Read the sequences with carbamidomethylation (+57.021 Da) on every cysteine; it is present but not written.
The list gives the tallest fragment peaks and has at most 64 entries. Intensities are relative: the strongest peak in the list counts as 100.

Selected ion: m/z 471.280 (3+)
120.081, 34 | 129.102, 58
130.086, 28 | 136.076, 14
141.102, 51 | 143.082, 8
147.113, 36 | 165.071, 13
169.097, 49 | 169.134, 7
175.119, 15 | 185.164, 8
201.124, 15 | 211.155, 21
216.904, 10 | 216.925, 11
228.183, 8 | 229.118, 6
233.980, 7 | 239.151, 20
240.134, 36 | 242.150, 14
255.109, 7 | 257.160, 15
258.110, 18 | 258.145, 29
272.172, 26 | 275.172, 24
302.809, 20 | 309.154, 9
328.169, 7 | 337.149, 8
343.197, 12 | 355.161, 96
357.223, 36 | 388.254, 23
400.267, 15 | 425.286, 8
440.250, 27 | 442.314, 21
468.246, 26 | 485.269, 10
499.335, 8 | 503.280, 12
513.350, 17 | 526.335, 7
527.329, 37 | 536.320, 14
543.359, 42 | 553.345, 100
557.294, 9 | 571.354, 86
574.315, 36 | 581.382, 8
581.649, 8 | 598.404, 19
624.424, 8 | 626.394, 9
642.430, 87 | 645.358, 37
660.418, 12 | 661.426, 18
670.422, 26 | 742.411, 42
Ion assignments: 120.081: b2-17^2; 129.102: y1-18; 130.086: y1-17; 147.113: y1; 228.183: a2; 239.151: b2-17; 240.134: int(PAA); 257.160: y2-18; 258.110: int(AAD); 258.145: y2-17; 275.172: y2; 355.161: int(PAAD); 357.223: b3; 388.254: y3; 468.246: int(PAADI); 485.269: y4-18; 503.280: y4; 543.359: a5; 553.345: b5-18; 557.294: y5-17; 571.354: b5; 574.315: y5; 642.430: a6; 645.358: y6; 670.422: b6; 742.411: y7
Match: RVTITVPAADIQK, probability 99%
Modifications: none
Elemental formula: C62H110N18O19
Backbone bonds with an ion: 9 of 12
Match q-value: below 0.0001
Protein: Trigger factor (tig, B4EU52)
Organism: Proteus mirabilis
Measured neutral mass: 1410.818 Da
Order not shown by the fragments: R1-T3, I4-T5

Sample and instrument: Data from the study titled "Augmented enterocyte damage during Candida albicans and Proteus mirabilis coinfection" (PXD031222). The study's record names Candida albicans and Proteus mirabilis HI4320. Experimental condition: strain: HI4320; medium: KBM cell culture medium; treatment: none (unconditioned medium); time: 5 h. Proteolytic enzyme: trypsin. Which instrument? Q Exactive HF.